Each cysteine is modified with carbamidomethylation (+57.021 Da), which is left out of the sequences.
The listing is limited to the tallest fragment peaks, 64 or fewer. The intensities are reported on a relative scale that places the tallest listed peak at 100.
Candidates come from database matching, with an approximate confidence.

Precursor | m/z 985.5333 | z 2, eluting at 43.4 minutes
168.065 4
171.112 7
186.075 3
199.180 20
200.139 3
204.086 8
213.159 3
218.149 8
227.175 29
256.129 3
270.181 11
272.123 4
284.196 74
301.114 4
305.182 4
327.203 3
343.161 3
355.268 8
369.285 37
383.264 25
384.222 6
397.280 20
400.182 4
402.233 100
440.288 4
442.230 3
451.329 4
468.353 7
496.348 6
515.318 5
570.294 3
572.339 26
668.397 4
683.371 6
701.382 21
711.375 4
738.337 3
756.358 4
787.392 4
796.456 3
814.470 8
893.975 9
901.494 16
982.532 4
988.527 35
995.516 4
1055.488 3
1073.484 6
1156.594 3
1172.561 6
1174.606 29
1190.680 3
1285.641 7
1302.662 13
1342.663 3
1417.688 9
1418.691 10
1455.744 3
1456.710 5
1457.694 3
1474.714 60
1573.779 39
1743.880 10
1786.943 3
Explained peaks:
y4+	402.233
b3+	284.196
y14+	1474.714
y15+	1573.779
a4+	369.285
y10+	988.527
b2+	227.175
y11+	1174.606
y6+	572.339
int(LGIV)	383.264
y7+	701.382
a2+	199.180
b4+	397.280
y9+	901.494
y12+	1302.662
int(GIV)	270.181
y17+	1743.880
y13+ M+1	1418.691
y13+	1417.688
y2+	218.149
y8+	814.470
int(LG)	171.112
y12-NH3+	1285.641
a5+	468.353
y4-H2O+	384.222
b5+	496.348
y7-H2O+	683.371
y5+	515.318
y14-H2O+	1456.710
int(VGDQ)	400.182
b9+	982.532
y3+	305.182
int(VGD)	272.123
int(GDQ)	301.114
y15++	787.392
b7+	668.397
b8+	796.456
int(IV)	213.159
b14+	1455.744
y2-H2O+	200.139
int(GIVG)	327.203
b11+	1156.594
y14-NH3+	1457.694
int(PSA)	256.129
Potential peptides:
- ILGIVGDQWSSIEGLPSAK (prob. 99%)
PTMs: none | Calculated monoisotopic mass: 1969.0520 Da | Share of listed intensity explained: 89% | Observed mass: 1969.052 Da | Residues the ladder does not order: A18-K19

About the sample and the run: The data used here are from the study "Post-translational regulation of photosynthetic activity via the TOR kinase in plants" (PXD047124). The biological source of the sample is Nicotiana benthamiana. The sample: material: leaf. Digestion: trypsin. For these measurements the instrument was Q Exactive and fragmentation was done by HCD.